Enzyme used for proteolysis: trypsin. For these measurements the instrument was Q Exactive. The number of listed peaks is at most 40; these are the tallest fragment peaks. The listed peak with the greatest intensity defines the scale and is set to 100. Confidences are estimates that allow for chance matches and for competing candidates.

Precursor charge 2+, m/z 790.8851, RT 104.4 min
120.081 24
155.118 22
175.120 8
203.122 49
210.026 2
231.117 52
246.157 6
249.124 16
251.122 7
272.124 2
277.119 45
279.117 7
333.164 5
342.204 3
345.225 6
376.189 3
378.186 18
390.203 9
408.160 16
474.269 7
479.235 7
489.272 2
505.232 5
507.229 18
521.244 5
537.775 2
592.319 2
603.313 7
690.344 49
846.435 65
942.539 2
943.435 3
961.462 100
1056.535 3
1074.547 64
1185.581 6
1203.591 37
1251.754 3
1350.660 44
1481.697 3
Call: VMFEIDGVSEEVAR
Probability correct: 0.99
Not ruled out: n/a
Modified residues: none
Formula: C68H109N17O24S
Precursor mass error: +0.3 ppm
Explained intensity: 94%
Backbone bonds with an ion: 12 of 13
Neutral mass: 1579.756 Da
Marked peaks: y1 = 175.12, y2 = 246.16, y3 = 345.23, y4 = 474.27, y5 = 603.31, y6 = 690.34, y8 = 846.44, y9 = 961.46, y10 = 1074.55, y10^2 = 537.78, y11 = 1203.59, y12 = 1350.66, y13 = 1481.70, b2 = 231.12, b3 = 378.19, b4 = 507.23, y10-H2O = 1056.54, y11-H2O = 1185.58, a2 = 203.12, a4 = 479.24, internal FE-CO = 249.12, internal MF-CO = 251.12, internal DGV = 272.12, internal FE = 277.12, internal MF = 279.12, internal FEI = 390.20, internal MFE = 408.16, internal FEID = 505.23, internal MFEI = 521.24, imm(F) = 120.08